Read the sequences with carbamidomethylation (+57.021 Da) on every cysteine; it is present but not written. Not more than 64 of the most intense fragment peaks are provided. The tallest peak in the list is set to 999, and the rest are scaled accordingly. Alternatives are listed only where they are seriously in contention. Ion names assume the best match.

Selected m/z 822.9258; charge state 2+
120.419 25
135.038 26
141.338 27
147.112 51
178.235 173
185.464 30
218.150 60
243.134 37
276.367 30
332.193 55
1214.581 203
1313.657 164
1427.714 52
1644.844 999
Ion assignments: 1644.844 is prec, 1214.581 is b10, 1313.657 is b11, 218.150 is y2, 332.193 is y3, 147.112 is y1, 243.134 is b2
Sequence: LEEIDRTVEEVNAK [90%]
Modifications: none; Elemental formula: C69H117N19O27; Monoisotopic mass: 1643.8366 Da; Mass error: +0.3 ppm; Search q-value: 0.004; Protein's organism: Trichoplusia ni; Neutral mass: 1643.837 Da; Order not shown by the fragments: L1-E2, E3-E10

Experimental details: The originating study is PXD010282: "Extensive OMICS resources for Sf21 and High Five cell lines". Species in the dataset: Spodoptera frugiperda and Trichoplusia ni. Conditions of this sample: strain: High Five; material: cells; extract: tryptic peptides, high pH reversed-phase prefractionated; method: MaxQuant Andromeda peak list, HCD FTMS. Proteins were digested with trypsin. Charge deconvolution was applied to those fragments whose charge was readable.